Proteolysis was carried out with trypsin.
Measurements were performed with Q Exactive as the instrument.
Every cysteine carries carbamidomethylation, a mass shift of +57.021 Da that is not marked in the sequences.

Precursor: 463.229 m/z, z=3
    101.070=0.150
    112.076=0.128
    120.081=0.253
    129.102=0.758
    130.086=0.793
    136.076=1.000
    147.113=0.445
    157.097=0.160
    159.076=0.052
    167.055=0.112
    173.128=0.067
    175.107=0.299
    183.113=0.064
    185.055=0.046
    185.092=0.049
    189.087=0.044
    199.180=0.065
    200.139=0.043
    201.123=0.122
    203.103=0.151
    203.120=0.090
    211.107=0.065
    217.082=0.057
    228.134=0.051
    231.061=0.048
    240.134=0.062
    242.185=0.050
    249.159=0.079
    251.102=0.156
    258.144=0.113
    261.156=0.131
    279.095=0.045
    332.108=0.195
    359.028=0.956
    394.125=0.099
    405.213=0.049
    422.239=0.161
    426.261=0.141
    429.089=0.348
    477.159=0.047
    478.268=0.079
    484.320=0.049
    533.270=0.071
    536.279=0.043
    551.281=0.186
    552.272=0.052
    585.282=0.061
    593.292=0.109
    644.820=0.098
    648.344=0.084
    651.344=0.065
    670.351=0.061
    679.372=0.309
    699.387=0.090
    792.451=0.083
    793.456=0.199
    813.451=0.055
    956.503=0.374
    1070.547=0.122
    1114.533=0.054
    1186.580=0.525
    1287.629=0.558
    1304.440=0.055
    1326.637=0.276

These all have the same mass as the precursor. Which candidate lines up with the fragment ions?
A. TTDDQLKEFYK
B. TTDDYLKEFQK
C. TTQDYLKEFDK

B. b and y ions with a match: 5 for A, 9 for B and 3 for C.

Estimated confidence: 99%
Ions assigned: 101.070 Imm-Q, 120.081 Imm-F, 129.102 y1-18, 130.086 y1-17, 136.076 Imm-Y, 147.113 y1, 175.107 a2, 185.092 b2-18, 203.103 b2, 258.144 y2-17, 332.108 internal-TDD, 394.125 internal-DDY, 405.213 y3-17, 422.239 y3, 478.268 y7^2+, 533.270 y4-18, 551.281 y4, 593.292 y9^2+, 679.372 y5, 792.451 y6, 1070.547 y8